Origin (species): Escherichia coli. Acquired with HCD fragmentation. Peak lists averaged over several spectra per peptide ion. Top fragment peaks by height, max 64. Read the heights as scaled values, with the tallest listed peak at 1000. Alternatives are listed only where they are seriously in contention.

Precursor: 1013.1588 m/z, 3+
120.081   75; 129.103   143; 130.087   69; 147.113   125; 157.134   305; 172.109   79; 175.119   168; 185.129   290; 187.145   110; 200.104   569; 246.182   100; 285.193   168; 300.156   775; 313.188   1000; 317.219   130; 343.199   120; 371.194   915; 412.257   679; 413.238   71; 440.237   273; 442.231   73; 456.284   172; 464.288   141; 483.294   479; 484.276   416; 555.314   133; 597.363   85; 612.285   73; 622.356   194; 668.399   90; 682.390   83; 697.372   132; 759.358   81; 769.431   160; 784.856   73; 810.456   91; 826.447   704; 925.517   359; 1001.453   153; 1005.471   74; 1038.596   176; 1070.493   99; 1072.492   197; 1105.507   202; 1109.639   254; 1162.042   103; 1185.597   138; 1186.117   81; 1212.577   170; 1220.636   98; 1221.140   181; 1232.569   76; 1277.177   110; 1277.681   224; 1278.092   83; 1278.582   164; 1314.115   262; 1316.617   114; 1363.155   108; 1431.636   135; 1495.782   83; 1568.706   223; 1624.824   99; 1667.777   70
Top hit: [Carbamyl]-GVIVAMTLAEAEAAVHDMLAGNAFGDAGHR
Confidence: 99%
Mods: carbamylation on the N-terminus; Explained intensity: 54%
Fragment ions: 120.081 imm F | 157.134 int LA-CO | 172.109 a2+ | 175.119 y1+ | 185.129 int LA | 200.104 b2+ | 285.193 a3+ | 313.188 b3+ | 371.194 int EAAV | 412.257 b4+ | 440.237 y4+ | 483.294 b5+ | 612.285 y6+ | 697.372 b7-H2O+ | 759.358 y7+ | 784.856 y15++ | 810.456 b8-H2O+ | 1001.453 y10+ | 1005.471 y20++ | 1072.492 y11+ | 1105.507 y22++ | 1162.042 y23++ | 1212.577 y24++ | 1278.092 y25++ | 1278.582 y25++ 13C | 1316.617 y13+ | 1363.155 y27++ | 1431.636 y14+ | 1568.706 y15+ | 1667.777 y16+